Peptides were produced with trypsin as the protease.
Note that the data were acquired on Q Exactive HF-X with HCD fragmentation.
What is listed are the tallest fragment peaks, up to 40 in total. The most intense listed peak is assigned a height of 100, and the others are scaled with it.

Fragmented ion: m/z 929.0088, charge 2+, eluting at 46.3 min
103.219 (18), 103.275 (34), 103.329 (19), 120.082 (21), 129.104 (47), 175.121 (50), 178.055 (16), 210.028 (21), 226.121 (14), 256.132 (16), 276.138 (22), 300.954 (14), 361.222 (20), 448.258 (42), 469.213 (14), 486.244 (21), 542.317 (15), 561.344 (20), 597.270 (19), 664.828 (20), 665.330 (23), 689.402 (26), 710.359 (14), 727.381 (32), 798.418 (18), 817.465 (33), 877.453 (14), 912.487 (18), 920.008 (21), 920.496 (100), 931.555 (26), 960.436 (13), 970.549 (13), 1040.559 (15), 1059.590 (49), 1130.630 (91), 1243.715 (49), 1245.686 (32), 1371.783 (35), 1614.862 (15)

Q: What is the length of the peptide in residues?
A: Peptide length = 16 residues.

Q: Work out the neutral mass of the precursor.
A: Mass (neutral) 1856.003 Da, computed as (m/z − 1.00728) × 2.

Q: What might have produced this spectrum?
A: KNNEQLAELQQLSSVR
P(correct): 99%

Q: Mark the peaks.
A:
| m/z | ion |
|---|---|
| 175.121 | y_1 |
| 361.222 | y_3 |
| 448.258 | y_4 |
| 561.344 | y_5 |
| 689.402 | y_6 |
| 817.465 | y_7 |
| 1059.590 | y_9 |
| 1130.630 | y_10 |
| 1243.715 | y_11 |
| 1371.783 | y_12 |
| 1614.862 | y_14 |
| 727.381 | b_6 |
| 798.418 | b_7 |
| 1040.559 | b_9 |
| 226.121 | b_2-NH3 |
| 469.213 | b_4-NH3 |
| 597.270 | b_5-NH3 |
| 710.359 | b_6-NH3 |
| 920.008 | parent-H2O 2+ |
| 920.496 | parent-NH3 2+ |